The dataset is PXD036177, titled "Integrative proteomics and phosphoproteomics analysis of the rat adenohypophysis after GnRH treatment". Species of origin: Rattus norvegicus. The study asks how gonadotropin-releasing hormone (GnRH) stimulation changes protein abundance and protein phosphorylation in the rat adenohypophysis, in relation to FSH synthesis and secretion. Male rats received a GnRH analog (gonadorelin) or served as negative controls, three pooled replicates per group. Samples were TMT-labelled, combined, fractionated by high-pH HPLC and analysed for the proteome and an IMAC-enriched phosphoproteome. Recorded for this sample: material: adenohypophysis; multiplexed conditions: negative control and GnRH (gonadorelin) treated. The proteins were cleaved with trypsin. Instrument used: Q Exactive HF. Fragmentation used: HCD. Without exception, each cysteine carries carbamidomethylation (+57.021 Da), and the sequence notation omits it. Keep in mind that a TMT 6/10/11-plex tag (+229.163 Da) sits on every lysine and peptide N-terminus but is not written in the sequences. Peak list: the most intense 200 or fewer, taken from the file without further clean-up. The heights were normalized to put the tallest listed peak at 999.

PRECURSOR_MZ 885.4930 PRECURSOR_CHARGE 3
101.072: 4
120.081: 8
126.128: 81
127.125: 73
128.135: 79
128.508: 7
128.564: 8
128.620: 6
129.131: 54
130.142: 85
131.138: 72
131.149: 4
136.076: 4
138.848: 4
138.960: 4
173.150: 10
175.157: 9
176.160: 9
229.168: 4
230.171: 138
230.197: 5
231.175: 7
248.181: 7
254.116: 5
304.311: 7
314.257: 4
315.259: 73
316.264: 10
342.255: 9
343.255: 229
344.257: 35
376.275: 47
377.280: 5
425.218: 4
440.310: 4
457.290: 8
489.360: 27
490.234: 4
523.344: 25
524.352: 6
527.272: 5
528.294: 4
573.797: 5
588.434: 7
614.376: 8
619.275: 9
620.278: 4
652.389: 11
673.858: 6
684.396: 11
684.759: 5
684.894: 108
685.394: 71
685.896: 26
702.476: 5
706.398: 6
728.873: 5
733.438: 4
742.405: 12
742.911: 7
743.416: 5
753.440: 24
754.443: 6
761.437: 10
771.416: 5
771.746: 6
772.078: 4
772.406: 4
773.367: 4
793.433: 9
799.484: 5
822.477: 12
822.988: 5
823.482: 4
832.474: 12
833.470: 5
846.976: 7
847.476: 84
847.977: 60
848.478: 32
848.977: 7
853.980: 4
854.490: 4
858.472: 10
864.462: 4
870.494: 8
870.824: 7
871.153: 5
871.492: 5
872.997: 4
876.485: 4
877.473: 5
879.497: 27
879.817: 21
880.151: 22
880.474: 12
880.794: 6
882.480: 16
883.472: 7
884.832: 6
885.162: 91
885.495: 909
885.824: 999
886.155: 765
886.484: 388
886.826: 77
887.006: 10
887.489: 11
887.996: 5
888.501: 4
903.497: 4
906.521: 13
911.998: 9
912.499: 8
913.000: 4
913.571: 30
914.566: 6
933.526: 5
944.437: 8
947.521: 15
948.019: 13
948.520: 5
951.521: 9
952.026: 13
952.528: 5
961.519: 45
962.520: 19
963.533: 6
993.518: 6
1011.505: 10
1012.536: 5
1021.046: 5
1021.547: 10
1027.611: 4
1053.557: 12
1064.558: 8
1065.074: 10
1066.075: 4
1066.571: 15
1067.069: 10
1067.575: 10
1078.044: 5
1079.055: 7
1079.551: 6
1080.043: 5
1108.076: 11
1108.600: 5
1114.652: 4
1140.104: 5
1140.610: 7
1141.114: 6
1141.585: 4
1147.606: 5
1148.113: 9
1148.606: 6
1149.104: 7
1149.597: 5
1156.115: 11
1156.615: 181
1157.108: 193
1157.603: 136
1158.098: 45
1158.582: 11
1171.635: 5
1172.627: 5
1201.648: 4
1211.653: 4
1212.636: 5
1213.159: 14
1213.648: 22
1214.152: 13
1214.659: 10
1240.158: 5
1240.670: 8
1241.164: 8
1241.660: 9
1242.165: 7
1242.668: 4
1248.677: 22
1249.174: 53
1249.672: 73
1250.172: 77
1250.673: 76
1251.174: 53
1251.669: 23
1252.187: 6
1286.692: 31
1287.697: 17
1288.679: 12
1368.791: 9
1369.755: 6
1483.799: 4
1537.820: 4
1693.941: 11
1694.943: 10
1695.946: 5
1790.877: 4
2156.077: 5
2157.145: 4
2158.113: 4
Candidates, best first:
* LPSSFAEPLDKEETEFK	0.99
Mods: only the fixed ones
Precursor error: +4.2 ppm
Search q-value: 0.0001
Protein's organism: Rattus norvegicus
Precursor neutral mass: 2653.457 Da
Order not fixed by the main ion series: P8-L9
Assignments: [(120.081, "imm. F"), (126.128, "reporter"), (127.125, "reporter"), (128.135, "reporter"), (129.131, "reporter"), (130.142, "reporter"), (131.138, "reporter"), (131.149, "reporter"), (230.171, "tag ion"), (231.175, "tag ion isotope"), (315.259, "a1"), (316.264, "a1 isotope"), (343.255, "b1"), (344.257, "b1 isotope"), (376.275, "y1"), (377.280, "y1 isotope"), (440.310, "b2"), (490.234, "internal-PSSFA"), (523.344, "y2"), (524.352, "y2 isotope"), (614.376, "b4"), (619.275, "internal-PSSFAE"), (620.278, "internal-PSSFAE isotope"), (652.389, "y3"), (684.894, "y7²⁺"), (685.394, "y7²⁺ isotope"), (685.896, "y7²⁺ 2nd isotope"), (742.405, "y8²⁺"), (742.911, "y8²⁺ isotope"), (743.416, "y8²⁺ 2nd isotope"), (753.440, "y4"), (754.443, "y4 isotope"), (761.437, "b5"), (822.477, "b11²⁺"), (832.474, "b6"), (833.470, "b6 isotope"), (847.476, "y10²⁺"), (847.977, "y10²⁺ isotope"), (848.478, "y10²⁺ 2nd isotope"), (848.977, "y10²⁺ 3rd isotope"), (864.462, "y5-H2O"), (879.497, "precursor-H2O³⁺"), (879.817, "precursor-NH3³⁺"), (880.151, "precursor-NH3³⁺ isotope"), (882.480, "y5"), (885.495, "precursor³⁺"), (885.824, "precursor³⁺ isotope"), (886.155, "precursor³⁺ 2nd isotope"), (886.484, "precursor³⁺ 3rd isotope"), (903.497, "y11-NH3²⁺"), (911.998, "y11²⁺"), (912.499, "y11²⁺ isotope"), (913.000, "y11²⁺ 2nd isotope"), (933.526, "a7"), (947.521, "y12²⁺"), (948.019, "y12²⁺ isotope"), (948.520, "y12²⁺ 2nd isotope"), (951.521, "b13²⁺"), (952.026, "b13²⁺ isotope"), (952.528, "b13²⁺ 2nd isotope"), (961.519, "b7"), (962.520, "b7 isotope"), (993.518, "y6-H2O"), (1011.505, "y6"), (1012.536, "y13-NH3²⁺"), (1021.046, "y13²⁺"), (1021.547, "y13²⁺ isotope"), (1064.558, "y14²⁺"), (1066.571, "b15²⁺"), (1067.069, "b15²⁺ isotope"), (1067.575, "b15²⁺ 2nd isotope"), (1108.076, "y15²⁺"), (1140.104, "b16²⁺"), (1140.610, "b16²⁺ isotope"), (1141.114, "b16²⁺ 2nd isotope"), (1147.606, "y16-H2O²⁺"), (1148.113, "y16-NH3²⁺"), (1148.606, "y16-NH3²⁺ isotope"), (1149.104, "y16-NH3²⁺ 2nd isotope"), (1149.597, "y16-NH3²⁺ 3rd isotope"), (1156.615, "y16²⁺"), (1157.108, "y16²⁺ isotope"), (1157.603, "y16²⁺ 2nd isotope"), (1158.098, "y16²⁺ 3rd isotope"), (1171.635, "b9"), (1286.692, "b10"), (1287.697, "b10 isotope"), (1368.791, "y7"), (1483.799, "y8"), (1693.941, "y10"), (1694.943, "y10 isotope"), (1695.946, "y10 2nd isotope")]